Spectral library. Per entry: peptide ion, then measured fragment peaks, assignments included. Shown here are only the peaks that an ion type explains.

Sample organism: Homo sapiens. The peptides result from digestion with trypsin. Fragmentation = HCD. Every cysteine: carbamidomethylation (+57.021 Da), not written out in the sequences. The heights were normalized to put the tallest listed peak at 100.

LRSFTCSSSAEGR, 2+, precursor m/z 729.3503
112.09 8 immonium R-17
158.09 16 y(1)-17
175.12 17 y(1)
215.11 11 y(2)-17
232.14 100 y(2)
253.17 41 b(2)-17
270.19 16 b(2)
340.20 4 b(3)-17
357.22 9 b(3)
519.25 4 y(5)
605.34 4 b(5)
606.29 9 y(6)
664.30 9 y(12)-17(2+)
693.32 11 y(7)
720.34 39 precursor-18(2+)
720.84 60 precursor-17(2+)
853.35 13 y(8)
954.40 19 y(9)
1026.46 5 b(9)
1097.51 11 b(10)
1101.46 10 y(10)
1188.50 42 y(11)
1226.55 53 b(11)
1283.57 11 b(12)
Estimated probability: 99%